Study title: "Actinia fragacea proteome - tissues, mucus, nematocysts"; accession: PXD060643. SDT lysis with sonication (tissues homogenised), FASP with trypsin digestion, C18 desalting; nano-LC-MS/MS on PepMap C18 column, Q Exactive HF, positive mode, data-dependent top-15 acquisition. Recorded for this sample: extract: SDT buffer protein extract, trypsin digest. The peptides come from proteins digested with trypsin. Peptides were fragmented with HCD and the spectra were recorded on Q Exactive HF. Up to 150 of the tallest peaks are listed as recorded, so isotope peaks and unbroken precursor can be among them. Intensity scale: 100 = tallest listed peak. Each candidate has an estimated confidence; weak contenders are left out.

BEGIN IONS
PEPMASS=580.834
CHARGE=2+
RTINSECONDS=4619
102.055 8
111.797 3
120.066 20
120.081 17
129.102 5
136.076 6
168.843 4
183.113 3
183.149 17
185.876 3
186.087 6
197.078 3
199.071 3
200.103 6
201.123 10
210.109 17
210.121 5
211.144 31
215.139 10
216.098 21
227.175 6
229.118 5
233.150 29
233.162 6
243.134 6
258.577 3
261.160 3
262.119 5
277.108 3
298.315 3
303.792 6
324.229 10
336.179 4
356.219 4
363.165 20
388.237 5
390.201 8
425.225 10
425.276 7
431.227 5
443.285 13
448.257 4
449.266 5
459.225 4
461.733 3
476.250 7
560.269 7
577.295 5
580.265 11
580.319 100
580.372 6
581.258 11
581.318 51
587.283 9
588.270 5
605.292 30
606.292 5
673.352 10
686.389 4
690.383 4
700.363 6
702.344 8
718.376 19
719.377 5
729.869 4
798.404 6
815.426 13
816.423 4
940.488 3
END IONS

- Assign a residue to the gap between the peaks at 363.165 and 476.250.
  The two peaks differ by 113.085; this matches leucine or isoleucine (L/I), residue mass 113.084.

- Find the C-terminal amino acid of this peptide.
  T = threonine.

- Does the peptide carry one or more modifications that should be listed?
  No, none.

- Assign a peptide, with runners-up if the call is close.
  TNFLEIPIIT
Conf.: confident

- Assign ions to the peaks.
  120.07: y1 | 233.15: y2 | 443.29: y4 | 216.10: b2 | 363.17: b3 | 476.25: b4 | 605.29: b5 | 718.38: b6 | 815.43: b7 | 102.06: y1-H2O | 215.14: y2-H2O | 425.28: y4-H2O | 199.07: b2-NH3 | 459.23: b4-NH3 | 587.28: b5-H2O | 588.27: b5-NH3 | 700.36: b6-H2O | 798.40: b7-NH3 | 448.26: a4 | 577.30: a5 | 690.38: a6 | 183.15: internal IP-CO | 211.14: internal IP | 227.18: internal II | 233.16: internal FL-CO | 243.13: internal LE | 261.16: internal FL | 262.12: internal NF | 324.23: internal IPI | 356.22: internal LEI | 390.20: internal FLE | 120.08: Imm-F | 606.29: b5 isotope | 719.38: b6 isotope | 816.42: b7 isotope

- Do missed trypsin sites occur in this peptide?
  No.

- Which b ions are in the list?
  b2, b3, b4, b5, b6 and b7.

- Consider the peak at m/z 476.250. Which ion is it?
  That's b4 at m/z 476.250, in other words the first 4 residues (TNFL), charge 1+.

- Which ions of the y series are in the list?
  y1, y2 and y4.